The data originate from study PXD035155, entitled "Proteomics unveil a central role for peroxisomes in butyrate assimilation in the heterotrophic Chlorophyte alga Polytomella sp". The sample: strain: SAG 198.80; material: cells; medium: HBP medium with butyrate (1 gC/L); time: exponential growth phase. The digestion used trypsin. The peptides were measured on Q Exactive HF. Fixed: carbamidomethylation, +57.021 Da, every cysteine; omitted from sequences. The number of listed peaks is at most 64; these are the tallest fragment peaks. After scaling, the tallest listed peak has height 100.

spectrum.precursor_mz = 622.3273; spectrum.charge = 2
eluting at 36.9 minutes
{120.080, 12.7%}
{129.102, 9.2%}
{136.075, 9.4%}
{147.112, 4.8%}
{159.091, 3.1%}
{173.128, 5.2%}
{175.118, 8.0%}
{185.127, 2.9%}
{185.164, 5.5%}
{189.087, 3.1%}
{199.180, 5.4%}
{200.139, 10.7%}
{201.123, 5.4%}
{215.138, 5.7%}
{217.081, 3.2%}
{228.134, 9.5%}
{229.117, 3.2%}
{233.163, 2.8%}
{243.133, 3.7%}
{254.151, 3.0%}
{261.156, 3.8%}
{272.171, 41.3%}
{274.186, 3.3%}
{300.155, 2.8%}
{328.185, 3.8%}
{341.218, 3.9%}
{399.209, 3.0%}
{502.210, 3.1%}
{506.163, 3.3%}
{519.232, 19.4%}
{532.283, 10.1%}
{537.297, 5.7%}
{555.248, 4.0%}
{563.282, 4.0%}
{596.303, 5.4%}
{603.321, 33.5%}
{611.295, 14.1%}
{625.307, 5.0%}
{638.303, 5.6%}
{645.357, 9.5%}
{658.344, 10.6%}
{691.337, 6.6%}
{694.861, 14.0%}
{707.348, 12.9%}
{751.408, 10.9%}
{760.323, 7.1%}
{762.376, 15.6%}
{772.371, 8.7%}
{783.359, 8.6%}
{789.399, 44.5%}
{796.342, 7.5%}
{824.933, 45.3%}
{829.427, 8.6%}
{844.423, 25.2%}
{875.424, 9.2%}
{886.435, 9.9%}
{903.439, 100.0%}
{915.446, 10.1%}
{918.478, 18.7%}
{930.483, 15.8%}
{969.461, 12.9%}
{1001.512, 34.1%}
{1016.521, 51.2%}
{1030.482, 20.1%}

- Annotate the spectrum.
  175.118 (y1 +R) | 532.283 (y5) | 603.321 (y6 +A) | 789.399 (y7 +W) | 903.439 (y8 +N) | 1016.521 (y9 +L) | 228.134 (b2 +NL) | 341.218 (b3 +L) | 772.371 (y7-NH3) | 200.139 (a2) | 159.091 (W immonium)

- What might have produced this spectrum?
  NLLNWAAQASR (confidence 0.99)

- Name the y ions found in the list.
  y1, y5, y6, y7, y8 and y9.

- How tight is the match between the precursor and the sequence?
  Calc. m/z 622.3307, error -5.5 ppm.